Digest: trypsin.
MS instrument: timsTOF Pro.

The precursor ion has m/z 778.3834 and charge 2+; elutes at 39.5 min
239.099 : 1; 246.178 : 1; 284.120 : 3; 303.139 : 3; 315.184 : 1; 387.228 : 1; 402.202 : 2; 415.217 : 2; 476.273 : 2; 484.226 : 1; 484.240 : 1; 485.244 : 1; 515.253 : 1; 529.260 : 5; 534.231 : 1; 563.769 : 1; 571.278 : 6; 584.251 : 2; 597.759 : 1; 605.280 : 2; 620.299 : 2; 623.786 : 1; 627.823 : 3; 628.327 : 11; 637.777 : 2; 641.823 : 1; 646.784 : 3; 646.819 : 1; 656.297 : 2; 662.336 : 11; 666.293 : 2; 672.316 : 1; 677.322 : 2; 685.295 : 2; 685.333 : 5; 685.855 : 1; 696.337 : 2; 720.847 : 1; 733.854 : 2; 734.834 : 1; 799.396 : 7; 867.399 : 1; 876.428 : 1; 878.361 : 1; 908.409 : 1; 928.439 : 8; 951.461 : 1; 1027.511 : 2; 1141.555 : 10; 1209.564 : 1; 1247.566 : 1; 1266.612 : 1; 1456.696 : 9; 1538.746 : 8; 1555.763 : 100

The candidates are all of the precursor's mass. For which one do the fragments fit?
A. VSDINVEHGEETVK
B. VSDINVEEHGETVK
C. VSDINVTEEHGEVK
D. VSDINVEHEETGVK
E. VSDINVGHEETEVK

A.

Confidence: 99%
Peaks accounted for: y2 246.178; b3-H2O 284.120; a4 387.228; b4 415.217; y4 476.273; b5 529.260; y10²⁺ 571.278; b11²⁺ 605.280; y11²⁺ 627.823; b6 628.327; b12-H2O²⁺ 646.784; y6 662.336; y12²⁺ 685.333; b13-H2O²⁺ 696.337; y7 799.396; b8-H2O 876.428; y8 928.439; b9 951.461; y9 1027.511; y10 1141.555; y13 1456.696; prec 1555.763